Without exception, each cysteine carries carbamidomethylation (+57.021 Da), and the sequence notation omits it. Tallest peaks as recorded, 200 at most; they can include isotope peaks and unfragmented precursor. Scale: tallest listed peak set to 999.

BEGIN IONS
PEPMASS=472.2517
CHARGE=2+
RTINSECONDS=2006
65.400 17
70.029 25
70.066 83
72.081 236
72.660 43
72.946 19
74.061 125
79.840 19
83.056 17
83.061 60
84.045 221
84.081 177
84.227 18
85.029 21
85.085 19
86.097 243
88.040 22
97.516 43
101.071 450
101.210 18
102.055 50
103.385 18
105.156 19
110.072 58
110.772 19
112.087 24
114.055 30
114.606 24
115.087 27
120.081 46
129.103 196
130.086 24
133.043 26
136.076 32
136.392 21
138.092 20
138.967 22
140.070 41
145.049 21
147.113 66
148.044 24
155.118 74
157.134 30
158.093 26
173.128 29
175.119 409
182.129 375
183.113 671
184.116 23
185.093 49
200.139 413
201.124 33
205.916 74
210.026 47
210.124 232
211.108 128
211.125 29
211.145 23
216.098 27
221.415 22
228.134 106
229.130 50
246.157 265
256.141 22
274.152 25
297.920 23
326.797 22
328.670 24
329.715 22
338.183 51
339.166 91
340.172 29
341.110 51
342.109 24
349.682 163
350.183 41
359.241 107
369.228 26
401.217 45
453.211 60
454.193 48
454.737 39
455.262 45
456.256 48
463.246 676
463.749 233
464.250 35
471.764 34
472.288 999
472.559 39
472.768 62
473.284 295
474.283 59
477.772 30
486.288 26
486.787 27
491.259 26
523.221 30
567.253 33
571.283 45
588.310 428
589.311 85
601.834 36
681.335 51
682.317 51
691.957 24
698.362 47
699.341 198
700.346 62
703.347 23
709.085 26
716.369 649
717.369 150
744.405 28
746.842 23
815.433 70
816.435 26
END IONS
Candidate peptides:
1. QVQDNLAR (99%)
Modified residues: none
Matched intensity: 54%
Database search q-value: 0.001
Ion assignments:
- 463.25: p-H2O 2+
- 716.37: y6
- 101.07: a1
- 588.31: y5
- 200.14: a2
- 175.12: y1
- 246.16: y2
- 86.10: imm L/I
- 72.08: imm V
- 463.75: p-H2O 2+ 13C
- 210.12: b2-H2O
- 84.05: imm Q-NH3
- 699.34: y6-NH3
- 349.68: y6-H2O 2+
- 717.37: y6 13C
- 211.11: b2-NH3
- 359.24: y3
- 228.13: b2
- 339.17: b3-NH3
- 589.31: y5 13C
- 815.43: y7
- 700.35: y6-NH3 13C
- 453.21: b4-H2O
- 338.18: b3-H2O
- 229.13: y2-NH3
- 456.26: y4-NH3
- 454.19: b4-NH3
- 698.36: y6-H2O
- 571.28: y5-NH3
- 350.18: y6-H2O 2+ 13C
- 464.25: p-H2O 2+ 13C2
- 567.25: b5-H2O
- 340.17: b3-NH3 13C
- 211.13: b2-H2O 13C
- 158.09: y1-NH3
- 816.44: y7 13C
- 112.09: imm R-NH3
- 88.04: imm D

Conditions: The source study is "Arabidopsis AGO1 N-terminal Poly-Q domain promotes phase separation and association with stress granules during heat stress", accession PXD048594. Derived from Arabidopsis thaliana. Sample conditions: material: seedlings, GFP immunoprecipitate. The protein sample was treated with trypsin for digestion. The peptides were measured on Q Exactive Plus.